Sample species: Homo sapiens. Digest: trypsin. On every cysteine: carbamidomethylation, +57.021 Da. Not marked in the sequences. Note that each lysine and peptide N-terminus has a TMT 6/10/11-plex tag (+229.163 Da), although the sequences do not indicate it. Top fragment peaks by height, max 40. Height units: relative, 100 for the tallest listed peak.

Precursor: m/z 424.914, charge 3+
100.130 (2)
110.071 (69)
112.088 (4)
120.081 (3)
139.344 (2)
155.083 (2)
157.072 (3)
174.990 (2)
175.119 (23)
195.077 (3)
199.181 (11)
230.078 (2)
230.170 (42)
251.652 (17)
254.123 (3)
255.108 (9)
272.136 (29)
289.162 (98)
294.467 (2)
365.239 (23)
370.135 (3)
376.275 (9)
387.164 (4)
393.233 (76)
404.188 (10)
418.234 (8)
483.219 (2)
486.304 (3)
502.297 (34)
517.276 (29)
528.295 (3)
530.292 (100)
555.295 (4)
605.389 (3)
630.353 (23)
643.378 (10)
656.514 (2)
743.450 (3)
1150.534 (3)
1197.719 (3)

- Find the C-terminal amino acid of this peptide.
  Residue: arginine (R).

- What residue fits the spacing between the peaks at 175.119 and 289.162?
  They sit 114.043 apart, and that matches asparagine (N) (residue mass 114.043).

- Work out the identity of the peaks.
  m/z 175.12: y1
m/z 289.16: y2
m/z 404.19: y3
m/z 517.28: y4
m/z 630.35: y5
m/z 393.23: b1
m/z 530.29: b2
m/z 643.38: b3
m/z 272.14: y2-NH3
m/z 387.16: y3-NH3
m/z 365.24: a1
m/z 502.30: a2
m/z 230.08: int DN
m/z 110.07: Imm-H
m/z 112.09: Imm-R-NH3
m/z 230.17: tag ion

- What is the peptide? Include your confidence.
  - YHLIIDNR - 99%